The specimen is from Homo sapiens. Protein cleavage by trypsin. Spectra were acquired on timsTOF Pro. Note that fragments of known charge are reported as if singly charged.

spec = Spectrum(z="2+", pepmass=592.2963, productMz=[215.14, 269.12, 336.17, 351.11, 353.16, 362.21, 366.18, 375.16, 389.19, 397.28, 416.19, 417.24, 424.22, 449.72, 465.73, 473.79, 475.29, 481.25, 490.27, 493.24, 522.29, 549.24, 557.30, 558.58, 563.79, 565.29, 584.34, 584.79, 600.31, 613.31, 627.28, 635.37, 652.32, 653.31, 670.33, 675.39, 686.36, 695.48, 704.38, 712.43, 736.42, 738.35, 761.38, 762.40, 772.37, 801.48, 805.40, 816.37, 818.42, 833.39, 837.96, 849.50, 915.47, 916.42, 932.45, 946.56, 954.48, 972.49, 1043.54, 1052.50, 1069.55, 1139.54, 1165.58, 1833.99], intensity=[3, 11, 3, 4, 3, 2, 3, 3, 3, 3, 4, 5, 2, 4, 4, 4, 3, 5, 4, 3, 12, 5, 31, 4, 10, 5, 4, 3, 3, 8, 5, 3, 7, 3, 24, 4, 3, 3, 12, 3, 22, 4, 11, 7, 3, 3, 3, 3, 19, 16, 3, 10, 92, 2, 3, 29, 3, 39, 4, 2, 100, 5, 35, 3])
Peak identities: 557.30 [y6]; 704.38 [y7 +F]; 761.38 [y8 +G]; 818.42 [y9 +G]; 915.47 [y10 +P]; 972.49 [y11 +G]; 1069.55 [y12 +P]; 563.79 [y13++ +G]; 269.12 [b4]; 366.18 [b5 +P]; 627.28 [b8 +GGF]; 449.72 [y10-NH3++]; 416.19 [PGGFG internal]
Proposed peptide: GGPGPGGFGAQGPK
How sure: firm
Mass error: -0.1 ppm; Matched intensity: 53%; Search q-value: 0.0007; Source protein: Heat shock 70 kDa protein 1A (HSPA1A, P0DMV8); Location: 615-628; Protein's organism: Homo sapiens; Cleavage: one end was not made by the enzyme